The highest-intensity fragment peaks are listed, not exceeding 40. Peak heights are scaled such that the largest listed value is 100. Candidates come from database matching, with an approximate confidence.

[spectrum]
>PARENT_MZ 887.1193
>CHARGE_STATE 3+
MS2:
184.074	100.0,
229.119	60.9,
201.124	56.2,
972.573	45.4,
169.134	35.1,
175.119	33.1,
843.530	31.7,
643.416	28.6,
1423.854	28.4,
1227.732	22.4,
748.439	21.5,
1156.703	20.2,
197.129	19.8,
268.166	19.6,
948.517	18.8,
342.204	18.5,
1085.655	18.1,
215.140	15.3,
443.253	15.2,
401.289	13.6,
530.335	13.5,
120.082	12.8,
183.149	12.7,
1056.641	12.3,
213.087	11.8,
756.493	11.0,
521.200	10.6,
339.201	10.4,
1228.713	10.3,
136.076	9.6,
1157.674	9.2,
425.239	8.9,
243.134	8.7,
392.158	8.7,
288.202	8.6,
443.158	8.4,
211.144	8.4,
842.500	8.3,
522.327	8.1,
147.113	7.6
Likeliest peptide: DLLTSDPDMTM[Oxidation]PVAAIESLIELLR
P(correct): 55%
Runners-up: DLLTSDPDM[Oxidation]TMPVAAIESLIELLR - 45%
Same sequence; the site is what is uncertain.
Taxon: Neurospora crassa; Observed mass: 2658.336 Da
Peaks accounted for (best match): 229.12 b2, 201.12 a2, 972.57 y8, 169.13 int PV-CO, 175.12 y1, 843.53 y7, 643.42 y5, 1423.85 y13, 1227.73 y11, 1156.70 y10, 197.13 int PV, 268.17 int PVA, 342.20 b3, 1085.66 y9, 215.14 int LT, 443.25 b4, 401.29 y3, 530.34 y4, 213.09 int DP, 756.49 y6, 339.20 int PVAA, 425.24 b4-H2O, 243.13 int IE, 288.20 y2

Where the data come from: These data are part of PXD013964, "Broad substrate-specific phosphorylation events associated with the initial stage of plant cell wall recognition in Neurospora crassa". Sample: Neurospora crassa. Recorded for this sample: strain: FGSC 2489; genotype: wild type; medium: Vogel's salts, pre-grown on 2% sucrose; treatment: D-galacturonic acid + L-rhamnose; dose: 1 mM each; time: 2 minute. Proteolysis was carried out with trypsin. The experiment used Q Exactive as its mass spectrometer.